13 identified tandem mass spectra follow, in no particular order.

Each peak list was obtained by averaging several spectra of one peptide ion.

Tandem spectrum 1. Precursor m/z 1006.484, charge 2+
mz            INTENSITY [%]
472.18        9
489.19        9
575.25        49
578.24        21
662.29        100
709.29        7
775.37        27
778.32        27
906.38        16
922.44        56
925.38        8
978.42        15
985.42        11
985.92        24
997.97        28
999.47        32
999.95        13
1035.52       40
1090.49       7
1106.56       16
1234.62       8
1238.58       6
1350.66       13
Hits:
  AQGSYAEAQALFLSPDESK [fairly high]
Peak assignments: 662.29 = y6+, 922.44 = y8+, 575.25 = y5+, 1035.52 = y9+, 997.97 = prec-NH3++, 775.37 = y7+, 778.32 = b8+, 578.24 = b6+, 906.38 = b9+, 1106.56 = y10+, 1350.66 = b13+, 489.19 = b5-H2O+, 1234.62 = y11+, 1090.49 = b11+

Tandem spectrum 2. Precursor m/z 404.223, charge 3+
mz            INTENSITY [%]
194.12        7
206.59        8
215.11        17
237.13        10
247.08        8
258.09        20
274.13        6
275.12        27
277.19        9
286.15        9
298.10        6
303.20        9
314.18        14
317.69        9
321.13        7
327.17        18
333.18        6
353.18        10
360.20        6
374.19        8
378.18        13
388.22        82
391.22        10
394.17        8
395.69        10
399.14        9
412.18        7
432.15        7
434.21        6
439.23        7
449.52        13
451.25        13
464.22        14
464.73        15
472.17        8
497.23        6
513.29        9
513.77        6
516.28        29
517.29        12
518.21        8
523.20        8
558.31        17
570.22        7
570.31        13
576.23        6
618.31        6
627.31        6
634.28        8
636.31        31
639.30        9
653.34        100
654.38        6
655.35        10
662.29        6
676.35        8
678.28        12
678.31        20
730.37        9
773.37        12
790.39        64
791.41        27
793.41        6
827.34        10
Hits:
  ALVHHHQGVGR [high]
Peak assignments: 653.34 = y6+, 388.22 = y4+, 790.39 = y7+, 636.31 = y6-NH3+, 516.28 = y5+, 791.41 = y7+ iso1, 275.12 = internal HH, 327.17 = y6++, 215.11 = y2-NH3+, 558.31 = b5+, 464.73 = y8++ iso1, 464.22 = y8++, 314.18 = y3-NH3+, 570.31 = y10++, 773.37 = y7-NH3+, 237.13 = internal VH, 395.69 = y7++, 374.19 = internal VHH, 412.18 = internal HHH, 513.77 = y9++

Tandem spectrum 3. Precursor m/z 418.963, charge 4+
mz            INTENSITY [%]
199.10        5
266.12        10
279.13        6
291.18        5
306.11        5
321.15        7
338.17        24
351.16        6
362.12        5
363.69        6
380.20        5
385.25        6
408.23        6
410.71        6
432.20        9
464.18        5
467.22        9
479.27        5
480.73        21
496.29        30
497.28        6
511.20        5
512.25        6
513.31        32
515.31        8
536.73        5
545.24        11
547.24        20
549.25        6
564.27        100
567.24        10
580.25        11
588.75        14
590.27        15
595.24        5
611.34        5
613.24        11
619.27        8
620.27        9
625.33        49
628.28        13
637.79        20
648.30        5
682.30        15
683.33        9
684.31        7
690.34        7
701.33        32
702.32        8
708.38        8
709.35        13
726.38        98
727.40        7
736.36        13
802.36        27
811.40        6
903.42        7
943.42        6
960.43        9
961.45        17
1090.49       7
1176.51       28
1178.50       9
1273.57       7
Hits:
  ATVKPSEGTTHPEYR [high]
Peak assignments: 564.27 = y4+, 701.33 = y5+, 1176.51 = y10+, 802.36 = y6+, 338.17 = y2+, 480.73 = y8++, 547.24 = y4-NH3+, 588.75 = y10++, 628.28 = y11-H2O++, 545.24 = y9++, 580.25 = y10-NH3++, 683.33 = y5-H2O+, 467.22 = y3+, 960.43 = y8+, 684.31 = y5-NH3+, 903.42 = y7+, 321.15 = y2-NH3+, 1273.57 = y11+, 943.42 = y8-NH3+, 497.28 = b5+, 351.16 = y5++, 536.73 = y9-NH3++

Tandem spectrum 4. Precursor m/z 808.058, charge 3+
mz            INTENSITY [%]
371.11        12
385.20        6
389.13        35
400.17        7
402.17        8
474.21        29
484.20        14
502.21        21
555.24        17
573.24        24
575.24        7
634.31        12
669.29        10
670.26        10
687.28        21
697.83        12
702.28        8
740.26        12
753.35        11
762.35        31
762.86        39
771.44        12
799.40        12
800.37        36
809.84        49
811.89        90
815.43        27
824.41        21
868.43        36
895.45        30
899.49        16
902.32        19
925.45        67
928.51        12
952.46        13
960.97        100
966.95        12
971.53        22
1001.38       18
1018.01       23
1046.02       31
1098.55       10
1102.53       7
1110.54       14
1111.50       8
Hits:
  DSEGLANIVEQGGQHQEEVNLR [fairly high]
Peak assignments: 960.97 = y17++, 811.89 = y14++, 925.45 = y16++, 762.86 = y13++ iso1, 868.43 = y15++, 800.37 = b8+, 389.13 = b4+, 762.35 = y13++, 1046.02 = y19++, 474.21 = a5+, 573.24 = b6+, 502.21 = b5+, 687.28 = b7+, 555.24 = b6-H2O+, 1110.54 = y20++, 484.20 = b5-H2O+, 952.46 = y17-NH3++, 697.83 = y12++, 371.11 = b4-H2O+, 753.35 = y13-H2O++, 670.26 = b7-NH3+

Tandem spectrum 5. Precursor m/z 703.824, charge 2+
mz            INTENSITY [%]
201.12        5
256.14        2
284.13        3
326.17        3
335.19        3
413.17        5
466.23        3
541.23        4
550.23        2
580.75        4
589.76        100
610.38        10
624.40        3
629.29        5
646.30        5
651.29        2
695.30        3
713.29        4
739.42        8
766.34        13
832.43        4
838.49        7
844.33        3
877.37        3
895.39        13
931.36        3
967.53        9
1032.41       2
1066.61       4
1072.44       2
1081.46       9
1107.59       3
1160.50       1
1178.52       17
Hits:
  DIPWEHYMSTK [high]
Peak assignments: 589.76 = y9++, 1178.52 = y9+, 895.39 = y7+, 766.34 = y6+, 1081.46 = y8+, 629.29 = y5+, 646.30 = y10++, 413.17 = internal PWE, 201.12 = a2+, 580.75 = y9-H2O++, 541.23 = y8++, 713.29 = internal PWEHY, 326.17 = b3+, 466.23 = y4+, 844.33 = internal PWEHYM, 335.19 = y3+, 284.13 = internal PW, 695.30 = prec-NH3++, 877.37 = y7-H2O+, 550.23 = internal PWEH, 256.14 = internal PW-CO, 1072.44 = b8+, 1160.50 = y9-H2O+

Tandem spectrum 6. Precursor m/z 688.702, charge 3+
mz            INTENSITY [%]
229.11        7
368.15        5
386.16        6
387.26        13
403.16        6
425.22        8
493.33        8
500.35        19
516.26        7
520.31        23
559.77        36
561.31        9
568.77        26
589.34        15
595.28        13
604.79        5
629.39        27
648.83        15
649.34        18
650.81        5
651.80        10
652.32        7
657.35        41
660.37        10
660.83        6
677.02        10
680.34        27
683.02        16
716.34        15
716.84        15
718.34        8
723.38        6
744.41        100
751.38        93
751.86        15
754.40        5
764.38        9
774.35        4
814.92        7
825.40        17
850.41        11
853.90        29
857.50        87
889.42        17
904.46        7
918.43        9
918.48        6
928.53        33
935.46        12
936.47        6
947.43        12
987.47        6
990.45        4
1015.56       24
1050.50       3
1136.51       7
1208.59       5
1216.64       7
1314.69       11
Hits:
  AHVLVC(+57.02)APSNSALDEIVLR [high]
Peak assignments: 744.41 = y6+, 751.38 = b7+, 857.50 = y7+, 657.35 = y12++, 559.77 = b11-H2O++, 928.53 = y8+, 680.34 = b6+, 629.39 = y5+, 568.77 = b11++, 1015.56 = y9+, 520.31 = b5+, 500.35 = y4+, 649.34 = y12-NH3++ iso1, 683.02 = prec-NH3+++, 648.83 = y12-NH3++, 595.28 = b12-H2O++, 387.26 = y3+, 935.46 = b9+, 718.34 = b14++, 652.32 = b13-NH3++, 229.11 = internal LD, 1216.64 = y11+, 516.26 = b10-H2O++, 723.38 = a7+, 386.16 = internal PSNS, 660.83 = b13++, 936.47 = b18-H2O++, 774.35 = b15-NH3++

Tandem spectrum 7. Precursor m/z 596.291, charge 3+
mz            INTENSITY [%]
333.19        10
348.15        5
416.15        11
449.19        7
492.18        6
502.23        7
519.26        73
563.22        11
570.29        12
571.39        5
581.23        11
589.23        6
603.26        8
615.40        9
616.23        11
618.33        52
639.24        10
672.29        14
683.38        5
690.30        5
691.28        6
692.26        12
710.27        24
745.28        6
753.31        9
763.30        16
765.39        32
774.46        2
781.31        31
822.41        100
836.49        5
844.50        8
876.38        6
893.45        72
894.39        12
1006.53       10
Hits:
  AC(+57.02)TTFEALAGFVWSAR [high]
Peak assignments: 822.41 = y7+, 519.26 = y4+, 893.45 = y8+, 618.33 = y5+, 765.39 = y6+, 781.31 = b7+, 710.27 = b6+, 763.30 = b7-H2O+, 894.39 = b8+, 692.26 = b6-H2O+, 563.22 = b5-H2O+, 416.15 = b4-H2O+, 581.23 = b5+, 1006.53 = y9+, 333.19 = y3+, 753.31 = a7+, 502.23 = y4-NH3+, 449.19 = internal TFEA, 876.38 = b8-H2O+, 348.15 = internal FEA

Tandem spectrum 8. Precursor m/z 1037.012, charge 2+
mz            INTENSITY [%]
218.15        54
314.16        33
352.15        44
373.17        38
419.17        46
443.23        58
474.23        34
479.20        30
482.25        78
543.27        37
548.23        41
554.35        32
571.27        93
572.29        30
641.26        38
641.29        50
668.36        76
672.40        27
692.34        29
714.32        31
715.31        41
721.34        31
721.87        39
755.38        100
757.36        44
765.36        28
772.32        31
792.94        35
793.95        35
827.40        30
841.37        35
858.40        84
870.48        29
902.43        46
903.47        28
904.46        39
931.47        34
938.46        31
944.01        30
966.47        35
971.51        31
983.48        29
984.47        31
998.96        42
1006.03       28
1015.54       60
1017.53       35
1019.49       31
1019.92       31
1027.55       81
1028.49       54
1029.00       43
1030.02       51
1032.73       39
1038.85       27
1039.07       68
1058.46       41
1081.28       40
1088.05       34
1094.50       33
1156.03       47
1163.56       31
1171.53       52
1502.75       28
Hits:
  AQLEETWEALFSSVTYAK [fairly high]
Peak assignments: 755.38 = y7+, 571.27 = b5+, 858.40 = b7+, 482.25 = y4+, 668.36 = y6+, 1015.54 = y9+, 218.15 = y2+, 1028.49 = prec-NH3++, 1171.53 = b10+, 902.43 = y8+, 1029.00 = prec-NH3++ iso1, 1058.46 = b9+, 543.27 = a5+, 841.37 = b7-NH3+, 314.16 = internal EAL, 692.34 = y12-H2O++, 1502.75 = y13+

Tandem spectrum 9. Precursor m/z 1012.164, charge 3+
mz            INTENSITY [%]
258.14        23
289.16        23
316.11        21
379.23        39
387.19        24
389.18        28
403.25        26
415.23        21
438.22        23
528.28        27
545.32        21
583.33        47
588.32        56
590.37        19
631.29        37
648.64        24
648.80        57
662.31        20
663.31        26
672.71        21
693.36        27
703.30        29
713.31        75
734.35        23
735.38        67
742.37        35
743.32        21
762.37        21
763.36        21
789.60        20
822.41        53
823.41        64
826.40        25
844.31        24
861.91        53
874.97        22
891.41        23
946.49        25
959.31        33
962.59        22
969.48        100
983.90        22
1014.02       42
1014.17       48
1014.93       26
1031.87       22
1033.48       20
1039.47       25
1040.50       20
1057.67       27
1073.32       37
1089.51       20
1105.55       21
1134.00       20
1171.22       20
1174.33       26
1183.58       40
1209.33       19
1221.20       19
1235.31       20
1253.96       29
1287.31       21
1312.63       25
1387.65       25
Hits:
  APPIWQSMQEQELLAEDVFSFWLNR [fairly high]
Peak assignments: 969.48 = y7+, 735.38 = y5+, 588.32 = y4+, 822.41 = y6+, 1183.58 = y9+, 379.23 = b4+, 693.36 = b6+, 1039.47 = b9+, 1312.63 = y10+, 289.16 = y2+, 762.37 = b7-H2O+, 763.36 = b7-NH3+, 316.11 = internal AED

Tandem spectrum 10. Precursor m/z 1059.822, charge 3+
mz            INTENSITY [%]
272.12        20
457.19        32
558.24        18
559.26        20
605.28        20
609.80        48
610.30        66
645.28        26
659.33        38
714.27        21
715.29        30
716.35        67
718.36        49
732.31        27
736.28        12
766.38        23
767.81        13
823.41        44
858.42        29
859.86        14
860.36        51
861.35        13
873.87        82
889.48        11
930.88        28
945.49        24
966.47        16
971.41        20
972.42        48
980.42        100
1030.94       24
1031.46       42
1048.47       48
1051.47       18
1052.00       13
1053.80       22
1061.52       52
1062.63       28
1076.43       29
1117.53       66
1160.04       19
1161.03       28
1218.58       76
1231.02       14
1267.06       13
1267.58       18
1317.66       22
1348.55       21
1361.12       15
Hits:
  AAEGQTSSGASEGNTNANVNVTGN(+0.98)GGLLDDISR [high]
Peak assignments: 1218.58 = y12+, 716.35 = y14++, 1117.53 = y11+, 610.30 = y12++ iso1, 860.36 = b10+, 718.36 = y6+, 609.80 = y12++, 659.33 = y13++, 457.19 = b5+, 715.29 = b8-NH3+, 1076.43 = b12+, 858.42 = y17++, 732.31 = b8+, 645.28 = b7+, 945.49 = y9+, 1053.80 = prec-H2O+++, 1317.66 = y13+, 1348.55 = b15+, 272.12 = b3+, 605.28 = y5+, 559.26 = y11++, 1267.58 = y26++ iso1, 558.24 = b6+, 1051.47 = y21++, 1361.12 = y28++, 1267.06 = y26++, 861.35 = b10+ iso1

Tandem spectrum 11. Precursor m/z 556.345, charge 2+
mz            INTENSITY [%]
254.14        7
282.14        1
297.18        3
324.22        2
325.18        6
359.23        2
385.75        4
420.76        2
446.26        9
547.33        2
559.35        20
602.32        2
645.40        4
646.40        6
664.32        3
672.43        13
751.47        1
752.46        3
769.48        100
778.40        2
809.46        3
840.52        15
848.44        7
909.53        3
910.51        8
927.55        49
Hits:
  ALSAPILSAIR [high]
Peak assignments: 769.48 = y7+, 927.55 = y9+, 559.35 = y5+, 840.52 = y8+, 672.43 = y6+, 446.26 = y4+, 254.14 = b3-H2O+, 325.18 = b4-H2O+, 752.46 = y7-NH3+, 420.76 = y8++, 547.33 = prec-H2O++, 324.22 = internal PIL, 359.23 = y3+, 751.47 = y7-H2O+

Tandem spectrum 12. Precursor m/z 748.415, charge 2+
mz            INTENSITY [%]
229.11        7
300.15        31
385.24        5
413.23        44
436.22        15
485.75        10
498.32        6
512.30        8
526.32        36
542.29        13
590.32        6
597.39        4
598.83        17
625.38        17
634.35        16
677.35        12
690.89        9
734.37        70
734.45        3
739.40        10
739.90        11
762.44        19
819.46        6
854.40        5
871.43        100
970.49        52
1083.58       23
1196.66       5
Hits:
  DLALLVHGSSNITR [high]
Peak assignments: 871.43 = y8+, 734.37 = y7+, 970.49 = y9+, 413.23 = b4+, 526.32 = b5+, 300.15 = b3+, 1083.58 = y10+, 762.44 = b7+, 625.38 = b6+, 598.83 = y11++, 634.35 = y12++, 436.22 = y8++, 542.29 = y10++, 677.35 = y6+, 739.90 = prec-NH3++, 485.75 = y9++, 739.40 = prec-H2O++, 690.89 = y13++, 229.11 = b2+, 498.32 = a5+, 819.46 = b8+, 590.32 = y5+, 1196.66 = y11+, 385.24 = a4+, 854.40 = y8-NH3+, 597.39 = a6+, 734.45 = a7+

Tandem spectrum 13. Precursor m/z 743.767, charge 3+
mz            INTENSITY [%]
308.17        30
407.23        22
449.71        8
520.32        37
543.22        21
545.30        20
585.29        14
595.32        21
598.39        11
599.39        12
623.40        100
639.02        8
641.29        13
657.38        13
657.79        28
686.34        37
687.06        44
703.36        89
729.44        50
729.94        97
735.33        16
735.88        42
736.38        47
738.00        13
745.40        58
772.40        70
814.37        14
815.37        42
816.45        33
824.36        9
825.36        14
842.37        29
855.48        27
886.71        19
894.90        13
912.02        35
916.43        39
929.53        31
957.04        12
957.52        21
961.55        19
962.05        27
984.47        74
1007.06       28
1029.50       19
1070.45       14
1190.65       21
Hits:
  AVHVLHDPDPARPLLPLAVAK [fairly high]
Peak assignments: 623.40 = y12++, 703.36 = b13++, 984.47 = b9+, 772.40 = b7+, 729.44 = y14++, 687.06 = y19+++, 520.32 = b5+, 912.02 = y17++, 816.45 = b15++, 308.17 = b3+, 855.48 = y16++, 962.05 = y18++ iso1, 407.23 = b4+, 957.52 = b18++ iso1, 961.55 = y18++, 657.38 = b6+, 957.04 = b18++, 598.39 = y6+

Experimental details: In terms of species, the sample is from Zea mays. Fragmentation | CID.